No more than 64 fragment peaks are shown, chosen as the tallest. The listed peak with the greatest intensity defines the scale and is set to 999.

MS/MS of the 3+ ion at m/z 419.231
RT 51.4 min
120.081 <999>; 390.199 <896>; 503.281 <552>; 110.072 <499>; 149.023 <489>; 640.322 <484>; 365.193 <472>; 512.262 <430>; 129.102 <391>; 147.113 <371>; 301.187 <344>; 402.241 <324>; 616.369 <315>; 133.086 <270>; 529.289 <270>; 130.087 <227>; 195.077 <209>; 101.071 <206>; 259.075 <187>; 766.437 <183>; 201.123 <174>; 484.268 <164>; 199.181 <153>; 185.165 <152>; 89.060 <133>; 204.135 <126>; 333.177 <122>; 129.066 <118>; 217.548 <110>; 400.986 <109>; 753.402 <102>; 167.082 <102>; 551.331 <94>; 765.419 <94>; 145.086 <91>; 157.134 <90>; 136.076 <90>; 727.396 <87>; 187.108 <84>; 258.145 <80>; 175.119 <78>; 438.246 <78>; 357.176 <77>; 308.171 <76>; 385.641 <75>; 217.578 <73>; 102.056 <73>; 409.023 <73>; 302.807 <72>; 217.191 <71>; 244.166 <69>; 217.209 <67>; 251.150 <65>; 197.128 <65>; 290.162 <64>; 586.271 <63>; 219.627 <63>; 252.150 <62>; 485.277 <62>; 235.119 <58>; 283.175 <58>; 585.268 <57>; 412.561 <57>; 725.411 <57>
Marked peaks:
mz,ion
101.07,immonium Q
102.06,immonium E
110.07,immonium H
120.08,immonium F
129.10,y1-H2O
130.09,y1-NH3
147.11,y1
258.15,y2-H2O
290.16,b3-H2O
308.17,b3
333.18,y3
357.18,internal IGGE
365.19,b4
390.20,y4
484.27,a5
485.28,y5-H2O
503.28,y5
512.26,b5
616.37,y6
640.32,b6
725.41,a7
727.40,y7-NH3
753.40,b7
Best match: HGLGFQIIGGEK
Match confidence: high
Modified residues: none; Molecular formula: C57H90N16O16; Theoretical neutral mass: 1254.6721 Da; Share of listed intensity explained: 57%; Bonds covered: 8 of 11; Taxon: Mus musculus; Observed mass: 1254.671 Da; Order taken from the database: H1-L3, G10-E11

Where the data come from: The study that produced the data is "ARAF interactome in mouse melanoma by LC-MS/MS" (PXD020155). Sample: Mus musculus. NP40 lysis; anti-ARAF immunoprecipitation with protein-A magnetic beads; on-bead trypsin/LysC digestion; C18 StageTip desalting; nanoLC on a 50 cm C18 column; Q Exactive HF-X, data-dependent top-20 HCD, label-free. Recorded for this sample: strain: NRAS-mutated mouse melanoma cells; material: cultured melanoma cells; medium: HAM F-12 with 10% fetal bovine serum; extract: anti-ARAF immunoprecipitation, on-bead tryptic digest. enzyme=trypsin. Note that the data were acquired on Q Exactive HF-X with HCD fragmentation.